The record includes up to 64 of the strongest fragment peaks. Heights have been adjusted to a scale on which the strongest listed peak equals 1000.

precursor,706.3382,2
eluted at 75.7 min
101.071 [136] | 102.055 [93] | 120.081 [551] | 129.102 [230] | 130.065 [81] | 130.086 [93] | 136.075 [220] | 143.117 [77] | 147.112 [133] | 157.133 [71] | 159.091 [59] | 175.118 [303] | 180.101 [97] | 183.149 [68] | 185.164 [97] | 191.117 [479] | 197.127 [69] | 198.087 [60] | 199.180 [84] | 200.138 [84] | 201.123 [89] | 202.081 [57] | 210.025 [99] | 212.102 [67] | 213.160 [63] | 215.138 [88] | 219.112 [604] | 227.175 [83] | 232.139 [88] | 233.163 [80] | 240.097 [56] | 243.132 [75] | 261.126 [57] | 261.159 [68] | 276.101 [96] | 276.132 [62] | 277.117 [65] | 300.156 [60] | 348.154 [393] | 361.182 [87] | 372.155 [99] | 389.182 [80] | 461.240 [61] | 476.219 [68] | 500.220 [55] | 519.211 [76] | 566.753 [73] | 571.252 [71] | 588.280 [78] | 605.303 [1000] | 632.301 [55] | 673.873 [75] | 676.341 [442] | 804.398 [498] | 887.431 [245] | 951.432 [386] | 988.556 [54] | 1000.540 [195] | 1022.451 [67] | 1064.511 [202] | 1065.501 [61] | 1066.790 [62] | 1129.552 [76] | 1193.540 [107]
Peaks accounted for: 175.118 [y1], 361.182 [y3], 605.303 [y5], 676.341 [y6], 804.398 [y7], 951.432 [y8], 476.219 [y8++], 1064.511 [y9], 219.112 [b2], 348.154 [b3], 461.240 [b4], 588.280 [y5-NH3], 887.431 [y8-CH4SO], 191.117 [a2], 215.138 [internal EL-CO], 243.132 [internal EL], 261.126 [internal LM[Oxidation]], 276.101 [internal M[Oxidation]Q], 277.117 [internal FE], 389.182 [internal LM[Oxidation]Q], 101.071 [imm. Q], 102.055 [imm. E], 120.081 [imm. F]
Top candidate: AFELM[Oxidation]QAPFGER [confident]
PTMs: oxidation on M5 | Chemical formula: C63H94N16O19S | Calculated monoisotopic mass: 1410.6602 Da | Explained intensity: 63% | Cleavages seen: 8 of 11 | Precursor neutral mass: 1410.662 Da | Order not fixed by the main ion series: A1-F2, P8-F9, G10-E11

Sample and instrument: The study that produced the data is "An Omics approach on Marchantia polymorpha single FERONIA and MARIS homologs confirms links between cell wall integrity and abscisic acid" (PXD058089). The sample was taken from Marchantia polymorpha. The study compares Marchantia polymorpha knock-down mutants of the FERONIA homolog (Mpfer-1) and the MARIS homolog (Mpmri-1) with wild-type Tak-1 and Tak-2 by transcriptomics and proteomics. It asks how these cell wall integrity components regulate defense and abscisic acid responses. Sample details: run type: fraction series; material: thallus with rhizoids; pooled conditions: Tak-1, Tak-2, Mpfer-1, Mpmri-1; extract: strong cation exchange fractionation; fraction: SCX fraction 6. The protease here was trypsin. The instrument was Q Exactive Plus, and the fragmentation method was HCD.